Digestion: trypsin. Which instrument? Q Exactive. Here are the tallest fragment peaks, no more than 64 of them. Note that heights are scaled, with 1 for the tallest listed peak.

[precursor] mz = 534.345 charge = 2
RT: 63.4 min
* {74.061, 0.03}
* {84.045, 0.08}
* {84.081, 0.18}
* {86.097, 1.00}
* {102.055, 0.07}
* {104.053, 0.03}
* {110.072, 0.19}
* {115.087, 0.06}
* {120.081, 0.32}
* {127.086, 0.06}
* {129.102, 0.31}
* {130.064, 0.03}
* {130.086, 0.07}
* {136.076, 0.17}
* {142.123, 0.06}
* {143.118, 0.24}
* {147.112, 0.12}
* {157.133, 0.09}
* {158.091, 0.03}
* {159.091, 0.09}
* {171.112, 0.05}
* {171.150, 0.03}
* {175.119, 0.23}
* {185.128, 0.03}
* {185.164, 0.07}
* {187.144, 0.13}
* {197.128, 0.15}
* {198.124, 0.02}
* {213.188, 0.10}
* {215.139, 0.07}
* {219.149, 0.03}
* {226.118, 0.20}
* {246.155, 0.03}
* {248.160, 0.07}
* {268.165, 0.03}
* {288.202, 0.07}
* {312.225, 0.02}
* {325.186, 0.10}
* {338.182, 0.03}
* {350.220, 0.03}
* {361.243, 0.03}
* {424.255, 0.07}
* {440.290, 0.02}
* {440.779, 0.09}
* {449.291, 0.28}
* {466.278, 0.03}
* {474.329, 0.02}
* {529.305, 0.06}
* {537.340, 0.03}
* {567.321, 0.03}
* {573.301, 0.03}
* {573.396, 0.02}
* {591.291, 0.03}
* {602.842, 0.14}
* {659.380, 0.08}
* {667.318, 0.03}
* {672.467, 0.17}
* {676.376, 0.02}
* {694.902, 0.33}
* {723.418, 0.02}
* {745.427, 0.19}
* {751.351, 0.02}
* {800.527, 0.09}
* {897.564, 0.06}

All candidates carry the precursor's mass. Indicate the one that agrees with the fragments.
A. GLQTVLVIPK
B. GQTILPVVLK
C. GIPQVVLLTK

C, GIPQVVLLTK. Matched b and y ions per candidate: 4 for A, 1 for B and 10 for C.

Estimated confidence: 99%
Interpreted peaks:
74.061	T immonium
84.045	Q-NH3 immonium
84.081	K-NH3 immonium
86.097	L/I immonium
129.102	y1-H2O
130.086	y1-NH3
143.118	a2
147.112	y1
171.112	b2
248.160	y2
268.165	b3
312.225	int VVL
325.186	int PQV
361.243	y3
424.255	int PQVV
440.290	y8-H2O 2+
440.779	y8-NH3 2+
449.291	y8 2+
474.329	y4
537.340	int PQVVL
573.396	y5
672.467	y6
800.527	y7